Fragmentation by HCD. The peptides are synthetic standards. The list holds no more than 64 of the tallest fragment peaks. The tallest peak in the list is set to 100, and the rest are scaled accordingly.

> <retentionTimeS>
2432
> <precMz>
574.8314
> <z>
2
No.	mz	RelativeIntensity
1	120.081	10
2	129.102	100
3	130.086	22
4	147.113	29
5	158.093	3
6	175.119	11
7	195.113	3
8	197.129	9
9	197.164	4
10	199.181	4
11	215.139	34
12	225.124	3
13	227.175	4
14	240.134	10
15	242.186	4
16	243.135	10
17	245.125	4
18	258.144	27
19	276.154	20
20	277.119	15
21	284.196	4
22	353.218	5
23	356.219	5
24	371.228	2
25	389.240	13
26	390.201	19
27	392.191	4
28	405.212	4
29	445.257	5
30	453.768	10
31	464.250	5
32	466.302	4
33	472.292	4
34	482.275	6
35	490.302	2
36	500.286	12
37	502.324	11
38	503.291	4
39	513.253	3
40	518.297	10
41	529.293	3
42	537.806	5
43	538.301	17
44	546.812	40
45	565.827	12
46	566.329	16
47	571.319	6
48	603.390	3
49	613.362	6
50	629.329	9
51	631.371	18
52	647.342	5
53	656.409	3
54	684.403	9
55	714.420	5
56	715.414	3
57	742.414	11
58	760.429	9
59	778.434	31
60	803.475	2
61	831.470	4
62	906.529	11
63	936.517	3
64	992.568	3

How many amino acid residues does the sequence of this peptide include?
Residues: 9.

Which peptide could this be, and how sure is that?
ELKFELLEK (confidence 99%)

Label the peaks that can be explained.
y1-H2O at 129.102, a2 at 215.139, y6 at 778.434, y1 at 147.113, y2-H2O at 258.144, y1-NH3 at 130.086, y2 at 276.154, int. FEL at 390.201, y5 at 631.371, parent-H2O 2+ 13C at 566.329, int. FE at 277.119, y3 at 389.240, b4-H2O at 500.286, parent-H2O 2+ at 565.827, y7 at 906.529, y4 at 502.324, b6-H2O at 742.414, F immonium at 120.081, b4 at 518.297, b2 at 243.135, y7 2+ at 453.768, b6 at 760.429, b5-H2O at 629.329, y5-H2O at 613.362, int. ELL at 356.219, b3-H2O at 353.218, b5 at 647.342, y7-NH3 2+ at 445.257, int. LL at 227.175, int. LL-CO at 199.181, int. KFE at 405.212, int. LK at 242.186, b2-H2O at 225.124, a4 at 490.302, b3 at 371.228

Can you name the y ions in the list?
y1, y2, y3, y4, y5, y6 and y7.

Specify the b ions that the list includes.
b2, b3, b4, b5 and b6.

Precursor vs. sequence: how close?
The m/z should be 574.8317 in theory, so the error is -0.5 ppm.